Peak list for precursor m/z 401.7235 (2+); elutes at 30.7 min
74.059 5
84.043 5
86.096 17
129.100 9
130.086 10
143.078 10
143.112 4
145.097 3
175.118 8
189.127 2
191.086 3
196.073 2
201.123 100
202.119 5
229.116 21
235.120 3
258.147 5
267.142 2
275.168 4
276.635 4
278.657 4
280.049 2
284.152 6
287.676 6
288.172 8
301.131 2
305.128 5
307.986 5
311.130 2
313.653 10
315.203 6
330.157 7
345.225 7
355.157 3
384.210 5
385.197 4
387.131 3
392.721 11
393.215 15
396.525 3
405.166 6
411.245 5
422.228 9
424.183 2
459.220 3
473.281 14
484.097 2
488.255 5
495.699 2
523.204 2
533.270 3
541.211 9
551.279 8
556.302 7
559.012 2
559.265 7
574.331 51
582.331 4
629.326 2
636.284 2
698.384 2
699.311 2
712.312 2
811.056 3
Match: DITQGLR (75%)
Precursor neutral mass: 801.432 Da
Fragment annotation: 74.06 = T immonium, 84.04 = Q-NH3 immonium, 86.10 = L/I immonium, 175.12 = y1, 201.12 = a2, 229.12 = b2, 345.23 = y3, 392.72 = p-H2O^2+, 393.22 = p-NH3^2+, 473.28 = y4, 574.33 = y5

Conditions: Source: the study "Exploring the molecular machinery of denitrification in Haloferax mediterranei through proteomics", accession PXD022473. Species of origin: Haloferax mediterranei ATCC 33500. Proteolytic enzyme: trypsin. The data were collected using CID fragmentation.